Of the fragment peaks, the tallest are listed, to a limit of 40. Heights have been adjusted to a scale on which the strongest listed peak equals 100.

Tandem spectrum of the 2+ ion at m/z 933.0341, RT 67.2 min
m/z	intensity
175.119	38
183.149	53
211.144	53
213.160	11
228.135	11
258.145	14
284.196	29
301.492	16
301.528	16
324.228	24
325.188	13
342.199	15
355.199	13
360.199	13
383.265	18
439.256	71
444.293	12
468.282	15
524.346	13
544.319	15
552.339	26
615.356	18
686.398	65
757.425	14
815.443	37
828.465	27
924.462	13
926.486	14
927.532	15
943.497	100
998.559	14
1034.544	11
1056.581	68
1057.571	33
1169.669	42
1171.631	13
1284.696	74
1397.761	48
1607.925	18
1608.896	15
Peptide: SGLPLLDLIQEGNAGLVR - 99%
Molecular formula: C82H141N23O26
Precursor mass error: +6.3 ppm
Matched intensity: 69%
Cleavages seen: 11 of 17
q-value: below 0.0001
Order not shown by the fragments: S1-L3, G12-A14, G15-V17
Peak assignments:
175.119	38	y1
183.149	53	LP-CO internal
211.144	53	LP internal
213.160	11	LV internal
228.135	11	n/a
258.145	14	b3
284.196	29	n/a
301.492	16	n/a
301.528	16	n/a
324.228	24	LPL internal
325.188	13	n/a
342.199	15	n/a
355.199	13	b4
360.199	13	n/a
383.265	18	n/a
439.256	71	PLLD internal
444.293	12	y4
468.282	15	b5
524.346	13	n/a
544.319	15	n/a
552.339	26	PLLDL internal
615.356	18	n/a
686.398	65	y7
757.425	14	n/a
815.443	37	y8
828.465	27	n/a
924.462	13	n/a
926.486	14	n/a
927.532	15	n/a
943.497	100	y9
998.559	14	n/a
1034.544	11	n/a
1056.581	68	y10
1057.571	33	n/a
1169.669	42	y11
1171.631	13	n/a
1284.696	74	y12
1397.761	48	y13
1607.925	18	y15
1608.896	15	n/a

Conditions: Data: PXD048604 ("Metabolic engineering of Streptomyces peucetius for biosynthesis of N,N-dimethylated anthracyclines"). The material is from Streptomyces peucetius subsp. caesius. For digestion, trypsin was used. Acquisition details: instrument Q Exactive HF, fragmentation HCD.